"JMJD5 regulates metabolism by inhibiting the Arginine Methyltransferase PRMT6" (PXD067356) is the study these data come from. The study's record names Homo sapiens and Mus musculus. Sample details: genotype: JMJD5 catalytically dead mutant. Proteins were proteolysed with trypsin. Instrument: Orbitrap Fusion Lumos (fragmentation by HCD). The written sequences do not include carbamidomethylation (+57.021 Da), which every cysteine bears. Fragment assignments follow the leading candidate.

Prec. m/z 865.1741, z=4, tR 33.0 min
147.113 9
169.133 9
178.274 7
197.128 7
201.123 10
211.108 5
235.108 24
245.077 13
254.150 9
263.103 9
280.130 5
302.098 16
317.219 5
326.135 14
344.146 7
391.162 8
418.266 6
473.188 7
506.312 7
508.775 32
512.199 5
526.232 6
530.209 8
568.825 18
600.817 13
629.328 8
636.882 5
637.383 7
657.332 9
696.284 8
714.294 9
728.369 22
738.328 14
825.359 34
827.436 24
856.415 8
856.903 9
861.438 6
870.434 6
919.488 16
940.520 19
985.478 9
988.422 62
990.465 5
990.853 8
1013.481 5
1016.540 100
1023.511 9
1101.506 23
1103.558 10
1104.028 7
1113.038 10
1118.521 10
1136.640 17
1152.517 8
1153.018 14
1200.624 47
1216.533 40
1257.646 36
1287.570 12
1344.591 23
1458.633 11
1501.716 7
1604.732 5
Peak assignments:
147.11	y1+ +K
657.33	y6+
728.37	y7+ +A
827.44	y8+ +V
940.52	y9+ +I
1136.64	y11+ +PV
568.83	y11++
263.10	b2+ +DF
391.16	b3+ +Q
990.47	b9+
1118.52	b10+ +Q
1013.48	b19-H3PO4++
1152.52	b21-H2O++
1153.02	b21-NH3++
235.11	a2+
Match: DFQPSRSTAQQELDGKPAS[+79.9663]PTPVIVASHTANK (0.65); DFQPSRSTAQQELDGKPASPT[+79.9663]PVIVASHTANK (0.05)
The fragments leave the site open.
Precursor neutral mass: 3456.667 Da